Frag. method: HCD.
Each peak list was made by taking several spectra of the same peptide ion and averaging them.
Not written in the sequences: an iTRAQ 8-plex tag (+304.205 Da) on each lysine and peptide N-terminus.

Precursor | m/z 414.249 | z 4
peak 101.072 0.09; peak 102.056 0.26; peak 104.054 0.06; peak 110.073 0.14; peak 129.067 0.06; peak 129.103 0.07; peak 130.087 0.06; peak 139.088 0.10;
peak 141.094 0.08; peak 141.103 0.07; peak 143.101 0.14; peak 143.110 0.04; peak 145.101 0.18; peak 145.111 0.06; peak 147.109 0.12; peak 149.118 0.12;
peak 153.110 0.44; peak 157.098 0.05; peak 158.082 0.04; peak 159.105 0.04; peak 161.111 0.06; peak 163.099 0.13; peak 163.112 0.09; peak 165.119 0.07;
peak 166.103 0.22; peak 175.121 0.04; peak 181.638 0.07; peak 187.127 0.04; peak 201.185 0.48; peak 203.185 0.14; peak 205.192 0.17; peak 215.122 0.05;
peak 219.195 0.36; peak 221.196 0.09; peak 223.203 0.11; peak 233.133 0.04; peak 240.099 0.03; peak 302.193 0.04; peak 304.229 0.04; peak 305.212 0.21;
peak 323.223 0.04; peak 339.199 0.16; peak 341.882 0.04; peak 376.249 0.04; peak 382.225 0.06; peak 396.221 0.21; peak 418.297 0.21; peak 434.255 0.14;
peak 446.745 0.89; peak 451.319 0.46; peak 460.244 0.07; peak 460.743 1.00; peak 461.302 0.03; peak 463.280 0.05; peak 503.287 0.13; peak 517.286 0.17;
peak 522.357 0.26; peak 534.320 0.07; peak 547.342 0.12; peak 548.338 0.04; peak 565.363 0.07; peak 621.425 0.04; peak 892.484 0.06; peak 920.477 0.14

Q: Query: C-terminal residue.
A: Lysine, symbol K.

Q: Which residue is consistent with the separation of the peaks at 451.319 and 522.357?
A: A residue mass of 71.037, that of alanine (A), matches the observed gap of 71.038.

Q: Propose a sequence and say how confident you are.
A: {"TRDNEIVAK": "99%"}

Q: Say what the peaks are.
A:
102.056  immonium E
305.212  cleaved tag
339.199  b3^2
396.221  b4^2
451.319  y1
460.743  b5^2
517.286  b6^2
522.357  y2
621.425  y3
892.484  a5
920.477  b5

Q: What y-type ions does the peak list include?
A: y1, y2 and y3.

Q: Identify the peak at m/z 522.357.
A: m/z 522.357 is y2: the last 2 residues (AK), charge 1+.

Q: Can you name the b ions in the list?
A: b3, b4, b5 and b6.